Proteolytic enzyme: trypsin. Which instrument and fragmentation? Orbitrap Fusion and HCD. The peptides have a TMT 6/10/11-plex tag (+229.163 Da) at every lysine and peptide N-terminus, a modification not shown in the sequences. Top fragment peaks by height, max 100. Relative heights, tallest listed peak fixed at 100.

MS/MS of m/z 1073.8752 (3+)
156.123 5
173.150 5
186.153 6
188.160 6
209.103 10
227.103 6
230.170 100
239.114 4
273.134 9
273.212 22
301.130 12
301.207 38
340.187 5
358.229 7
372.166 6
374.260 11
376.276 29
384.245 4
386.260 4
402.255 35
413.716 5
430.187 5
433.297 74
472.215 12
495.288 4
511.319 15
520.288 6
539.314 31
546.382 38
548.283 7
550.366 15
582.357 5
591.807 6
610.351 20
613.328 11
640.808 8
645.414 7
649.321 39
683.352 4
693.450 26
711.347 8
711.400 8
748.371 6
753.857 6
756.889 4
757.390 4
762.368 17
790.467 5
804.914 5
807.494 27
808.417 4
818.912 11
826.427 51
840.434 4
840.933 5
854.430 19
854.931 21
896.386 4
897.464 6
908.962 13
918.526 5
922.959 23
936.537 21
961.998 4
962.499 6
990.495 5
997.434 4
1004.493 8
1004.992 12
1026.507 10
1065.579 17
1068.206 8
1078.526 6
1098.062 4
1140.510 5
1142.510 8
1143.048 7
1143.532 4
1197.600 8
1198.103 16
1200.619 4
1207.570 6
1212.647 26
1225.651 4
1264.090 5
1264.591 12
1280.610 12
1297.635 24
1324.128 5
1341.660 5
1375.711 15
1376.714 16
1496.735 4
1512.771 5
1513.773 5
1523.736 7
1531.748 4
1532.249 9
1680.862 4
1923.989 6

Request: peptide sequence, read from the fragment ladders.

With m/z 1073.8752 and charge 3+, the precursor has a neutral mass of 3218.604 Da.

y series, C-terminal residue first, counted from water plus a proton (19.018):
y1 376.276: +357.258 = K(+229.16)
y2 433.297: +57.021 = G
y3 546.382: +113.085 = L/I
y4 693.450: +147.068 = F
y5 807.494: +114.044 = N
y6 936.537: +129.043 = E
y7 1065.579: +129.042 = E
y8 1212.647: +147.068 = F
y9 1375.711: +163.064 = Y
y10 1512.771: +137.060 = H
Beyond the last y ion, up to the whole peptide (MH+): 1706.84 = a gap, left open

With a proton (1.007) as the starting point, the b ladder from the N-terminus reads:
b1 301.207: +300.200 = A with the terminal +229.16
b2 402.255: +101.048 = T
b3 539.314: +137.059 = H
b4 610.351: +71.037 = A
b5 711.400: +101.049 = T
b6 826.427: +115.027 = D
b7 897.464: +71.037 = A
b8 1026.507: +129.043 = E
b10 1297.635: +271.128 = maybe D + R; order not shown
b12 1523.736: +226.101 = maybe E + P; order not shown

Between the cleavages of b 1523.736 and y 1512.771, by the precursor mass: 184.11 = maybe A + L/I; order not shown

What the steps support is ATHATDAE{271.128}{226.101}{184.11}HYFEENFLGK; they leave the rest open. I and L are not distinguished.

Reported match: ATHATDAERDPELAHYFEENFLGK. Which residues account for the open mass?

271.128: RD, 271.128 by calculation
226.101: PE, 226.095 by calculation
184.11: LA, 184.121 by calculation
Total: 3218.604 Da calculated, 3218.604 Da from the precursor.

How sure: secure, 99%
Annotation: 209.103 (internal-HA), 227.103 (internal-PE), 230.170 (whole tag), 239.114 (internal-TH), 273.134 (internal-HY-CO), 273.212 (a1+), 301.130 (internal-HY), 301.207 (b1+), 340.187 (internal-PEL), 372.166 (internal-AHY), 374.260 (a2+), 376.276 (y1+), 384.245 (b2-H2O+), 402.255 (b2+), 413.716 (b6++), 433.297 (y2+), 472.215 (internal-DAER), 511.319 (a3+), 539.314 (b3+), 546.382 (y3+), 548.283 (internal-PELAH), 582.357 (a4+), 591.807 (b9++), 610.351 (b4+), 640.808 (b10-NH3++), 649.321 (b10++), 693.450 (y4+), 711.347 (internal-PELAHY), 711.400 (b5+), 748.371 (y10-NH3++), 753.857 (b12-NH3++), 756.889 (y10++), 757.390 (y10++ isotope), 762.368 (b12++), 790.467 (y5-NH3+), 807.494 (y5+), 808.417 (b6-H2O+), 818.912 (b13++), 826.427 (b6+), 840.434 (y12-NH3++), 840.933 (y12-NH3++ isotope), 854.430 (b14++), 854.931 (b14++ isotope), 897.464 (b7+), 918.526 (y6-H2O+), 922.959 (b15++), 936.537 (y6+), 961.998 (y14++), 962.499 (y14++ isotope), 1004.493 (b16++), 1004.992 (b16++ isotope), 1026.507 (b8+), 1065.579 (y7+), 1068.206 (precursor-NH3+++), 1197.600 (y18++), 1198.103 (y18++ isotope), 1212.647 (y8+), 1264.090 (b20++), 1264.591 (b20++ isotope), 1280.610 (b10-NH3+), 1297.635 (b10+), 1375.711 (y9+), 1376.714 (y9+ isotope), 1512.771 (y10+), 1513.773 (y10+ isotope), 1523.736 (b12+)